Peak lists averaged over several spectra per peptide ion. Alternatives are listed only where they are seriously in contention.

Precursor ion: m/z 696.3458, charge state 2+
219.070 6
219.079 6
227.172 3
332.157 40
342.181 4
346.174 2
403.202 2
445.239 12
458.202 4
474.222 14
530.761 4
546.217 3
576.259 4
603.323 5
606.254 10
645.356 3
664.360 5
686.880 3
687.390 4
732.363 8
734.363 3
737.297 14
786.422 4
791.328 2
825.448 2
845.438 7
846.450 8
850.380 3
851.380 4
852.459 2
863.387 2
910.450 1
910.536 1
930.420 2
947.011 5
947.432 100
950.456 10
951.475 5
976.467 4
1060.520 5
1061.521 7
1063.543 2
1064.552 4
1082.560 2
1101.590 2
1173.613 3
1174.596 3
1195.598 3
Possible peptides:
#1 SMLLPLMMEGNR: near certain
Modifications: none
Backbone bonds with an ion: 7 of 11
Marked peaks: 219.079 (b2), 227.172 (internal LL), 332.157 (b3), 342.181 (internal PLM), 346.174 (y3), 445.239 (b4), 458.202 (y4-NH3), 474.222 (y8++), 530.761 (y9++), 606.254 (y5), 737.297 (y6), 786.422 (b7), 850.380 (y7), 930.420 (y8-NH3), 947.432 (y8), 1060.520 (y9), 1173.613 (y10)

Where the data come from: Derived from Zea mays. Fragmentation mode: CID.